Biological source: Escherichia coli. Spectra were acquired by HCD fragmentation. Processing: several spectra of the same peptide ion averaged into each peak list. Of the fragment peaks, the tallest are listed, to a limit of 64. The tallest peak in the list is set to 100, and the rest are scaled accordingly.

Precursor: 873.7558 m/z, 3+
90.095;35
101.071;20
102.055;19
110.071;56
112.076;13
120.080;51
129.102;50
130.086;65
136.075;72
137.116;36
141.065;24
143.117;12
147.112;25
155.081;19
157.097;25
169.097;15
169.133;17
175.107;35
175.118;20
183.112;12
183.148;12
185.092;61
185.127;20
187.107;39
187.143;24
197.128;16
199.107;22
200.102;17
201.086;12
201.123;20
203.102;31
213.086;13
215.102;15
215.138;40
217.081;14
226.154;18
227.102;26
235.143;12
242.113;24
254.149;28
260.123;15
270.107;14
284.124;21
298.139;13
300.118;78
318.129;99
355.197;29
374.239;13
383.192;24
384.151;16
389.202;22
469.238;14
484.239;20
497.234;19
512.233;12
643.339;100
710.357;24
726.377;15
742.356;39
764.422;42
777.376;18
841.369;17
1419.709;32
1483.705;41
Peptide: TTDVTGTIELPEGVEM[Carbamidomethyl]VM[Oxidation]PGDNIK
Confidence: low
Competing matches: TTDVTGTIELPEGVE[Carbamidomethyl]M[Oxidation]VMPGDNIK (very low)
These differ only in where the modification sits.
Assignments, assuming the first: {"immonium E": 102.06, "y1-H2O": 129.10, "y1-NH3": 130.09, "y1": 147.11, "a2": 175.11, "b2-H2O": 185.09, "b2": 203.10, "int TGT-H2O": 242.11, "int TGT": 260.12, "int PGD": 270.11, "int PEG": 284.12, "b3-H2O": 300.12, "b3": 318.13, "y3": 374.24, "int PEGV": 383.19, "int PGDN": 384.15, "int PGDNI": 497.23, "int PEGVE": 512.23, "y6": 643.34, "y7-CH4SO": 726.38}